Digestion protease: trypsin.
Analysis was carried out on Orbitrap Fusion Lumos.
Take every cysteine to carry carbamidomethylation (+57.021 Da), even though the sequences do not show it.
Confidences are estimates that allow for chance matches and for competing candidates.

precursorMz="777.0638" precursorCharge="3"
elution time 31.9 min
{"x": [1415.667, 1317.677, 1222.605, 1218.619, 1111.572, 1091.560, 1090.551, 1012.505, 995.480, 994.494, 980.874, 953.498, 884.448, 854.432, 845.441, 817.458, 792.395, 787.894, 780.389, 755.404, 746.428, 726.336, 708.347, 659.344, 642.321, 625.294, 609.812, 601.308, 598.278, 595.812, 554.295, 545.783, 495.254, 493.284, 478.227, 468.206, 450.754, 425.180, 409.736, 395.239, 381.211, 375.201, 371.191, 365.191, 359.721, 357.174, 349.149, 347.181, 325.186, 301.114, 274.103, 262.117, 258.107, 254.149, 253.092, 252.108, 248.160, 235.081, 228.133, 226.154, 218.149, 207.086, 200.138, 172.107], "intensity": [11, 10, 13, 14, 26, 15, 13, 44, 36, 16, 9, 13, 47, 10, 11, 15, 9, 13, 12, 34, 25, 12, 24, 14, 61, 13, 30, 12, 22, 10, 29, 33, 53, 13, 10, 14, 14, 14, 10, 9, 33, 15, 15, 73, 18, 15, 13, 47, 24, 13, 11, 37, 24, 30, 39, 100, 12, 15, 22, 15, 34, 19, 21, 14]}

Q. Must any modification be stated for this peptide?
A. No.

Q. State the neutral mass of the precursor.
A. It comes to 2328.170 Da, via (m/z − 1.00728) × 3.

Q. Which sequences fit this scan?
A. HNIKPGVATGDQVQEIFNYAK
Probability correct: 99%

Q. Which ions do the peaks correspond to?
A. 218.149 is y2+, 381.211 is y3+, 495.254 is y4+, 642.321 is y5+, 755.404 is y6+, 884.448 is y7+, 1012.505 is y8+, 1111.572 is y9+, 252.108 is b2+, 365.191 is b3+, 493.284 is b4+, 746.428 is b7+, 817.458 is b8+, 1090.551 is b11+, 545.783 is b11++, 1218.619 is b12+, 609.812 is b12++, 1317.677 is b13+, 659.344 is b13++, 787.894 is b15++, 200.138 is y2-H2O+, 478.227 is y4-NH3+, 625.294 is y5-NH3+, 994.494 is y8-H2O+, 995.480 is y8-NH3+, 1222.605 is y10-NH3+, 235.081 is b2-NH3+, 347.181 is b3-H2O+, 450.754 is b9-H2O++, 226.154 is int KP, 228.133 is int NI, 254.149 is int PGV, 258.107 is int QE, 262.117 is int FN, 274.103 is int TGD, 301.114 is int GDQ, 325.186 is int PGVA, 349.149 is int NYA, 357.174 is int VQE, 371.191 is int QEI, 375.201 is int IFN, 425.180 is int FNY, 1091.560 is b11+ iso1

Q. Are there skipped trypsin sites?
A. It has none.

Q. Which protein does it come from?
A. Fructose-bisphosphate aldolase (Fjoh_1463, A5FJW7), residues 3 to 23.

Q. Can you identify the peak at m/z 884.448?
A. Ion: y7+. m/z: 884.448. Corresponds to the last 7 residues (EIFNYAK), charge 1+.

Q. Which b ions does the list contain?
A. b2, b3, b4, b7, b8, b11, b12, b13 and b15.